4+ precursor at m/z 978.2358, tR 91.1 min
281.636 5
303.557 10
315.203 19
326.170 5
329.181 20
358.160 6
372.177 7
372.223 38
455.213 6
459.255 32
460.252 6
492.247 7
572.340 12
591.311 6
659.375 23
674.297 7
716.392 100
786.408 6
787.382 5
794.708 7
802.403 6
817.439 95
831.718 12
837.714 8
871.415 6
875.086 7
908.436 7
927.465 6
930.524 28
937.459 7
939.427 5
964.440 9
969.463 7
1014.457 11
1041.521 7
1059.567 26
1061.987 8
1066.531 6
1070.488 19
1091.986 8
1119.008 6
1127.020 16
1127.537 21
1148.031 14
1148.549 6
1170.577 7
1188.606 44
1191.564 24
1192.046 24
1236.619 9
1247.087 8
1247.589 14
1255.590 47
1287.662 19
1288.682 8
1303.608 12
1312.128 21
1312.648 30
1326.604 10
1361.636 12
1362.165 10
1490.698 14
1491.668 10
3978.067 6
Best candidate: TNIYVDEEGHQKDPDIGDLLEQLVEEITGSLSGPAK
How sure: near certain
Other possibilities: none
PTMs: none
Molecular formula: C169H269N43O63
Calculated mass: 3908.9167 Da
Mass error: -0.7 ppm
Matched intensity: 68%
Backbone bonds with an ion: 18 of 35
Neutral mass: 3908.914 Da
Annotation: 315.203 (y3) | 326.170 (PDI internal) | 329.181 (b3) | 358.160 (VEE internal) | 372.177 (EEI internal) | 372.223 (y4) | 459.255 (y5) | 492.247 (b4) | 572.340 (y6) | 591.311 (b5) | 659.375 (y7) | 716.392 (y8) | 794.708 (b21^3) | 817.439 (y9) | 875.086 (b23^3) | 930.524 (y10) | 1059.567 (y11) | 1061.987 (b19-NH3^2) | 1070.488 (b19^2) | 1127.020 (b20^2) | 1188.606 (y12) | 1191.564 (b21^2) | 1247.087 (b22-NH3^2) | 1247.589 (b22-NH3^2 iso1) | 1255.590 (b22^2) | 1287.662 (y13) | 1303.608 (b23-NH3^2) | 1312.128 (b23^2) | 1490.698 (b26^2)

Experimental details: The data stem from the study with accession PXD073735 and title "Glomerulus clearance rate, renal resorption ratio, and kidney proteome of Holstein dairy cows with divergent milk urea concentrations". The biological source of the sample is Bos taurus. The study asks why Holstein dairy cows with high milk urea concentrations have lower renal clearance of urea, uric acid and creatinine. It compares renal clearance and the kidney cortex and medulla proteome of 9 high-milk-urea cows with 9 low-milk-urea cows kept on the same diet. Cleavage enzyme: trypsin. Data acquired on Q Exactive HF.